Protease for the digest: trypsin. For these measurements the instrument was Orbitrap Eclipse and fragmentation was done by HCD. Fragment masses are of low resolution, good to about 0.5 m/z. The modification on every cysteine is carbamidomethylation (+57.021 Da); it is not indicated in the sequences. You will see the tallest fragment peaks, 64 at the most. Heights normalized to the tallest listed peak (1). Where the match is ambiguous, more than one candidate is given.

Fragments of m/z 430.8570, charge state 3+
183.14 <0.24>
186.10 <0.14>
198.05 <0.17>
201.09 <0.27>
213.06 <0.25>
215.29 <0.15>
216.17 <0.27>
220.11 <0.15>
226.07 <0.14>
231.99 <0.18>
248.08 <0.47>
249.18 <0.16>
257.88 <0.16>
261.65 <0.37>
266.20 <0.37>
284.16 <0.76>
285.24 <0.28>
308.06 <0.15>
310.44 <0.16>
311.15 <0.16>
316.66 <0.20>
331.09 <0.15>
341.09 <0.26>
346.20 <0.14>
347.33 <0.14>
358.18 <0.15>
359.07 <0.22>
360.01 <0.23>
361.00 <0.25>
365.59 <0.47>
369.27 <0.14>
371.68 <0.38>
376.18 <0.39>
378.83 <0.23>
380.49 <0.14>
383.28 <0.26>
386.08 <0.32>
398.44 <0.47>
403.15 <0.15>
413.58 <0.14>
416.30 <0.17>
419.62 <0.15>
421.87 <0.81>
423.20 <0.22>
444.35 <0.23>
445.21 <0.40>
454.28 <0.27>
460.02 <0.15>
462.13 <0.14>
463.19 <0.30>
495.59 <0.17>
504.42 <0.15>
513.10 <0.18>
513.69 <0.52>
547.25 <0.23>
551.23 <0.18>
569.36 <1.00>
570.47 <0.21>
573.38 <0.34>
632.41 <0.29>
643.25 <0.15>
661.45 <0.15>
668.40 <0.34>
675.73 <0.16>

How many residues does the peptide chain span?
Peptide length = 11 residues.

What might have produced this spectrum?
SCQSCVDAVHK
Confidence in the match: 99%

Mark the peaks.
a2 220.11
b2 248.08
y2-H2O 266.20
y2 284.16
b3-H2O 358.18
b3 376.18
y3 383.28
b4-H2O 445.21
y4 454.28
b4 463.19
b9²⁺ 504.42
y5 569.36
y5 13C 570.47
y6 668.40

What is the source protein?
Copper chaperone for superoxide dismutase (Ccs, Q9WU84), residues 21 to 31.

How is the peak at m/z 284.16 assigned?
For m/z 284.16, the assignment is y2: the last 2 residues (HK), charge 1+.

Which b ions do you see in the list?
b2, b3, b4 and b9.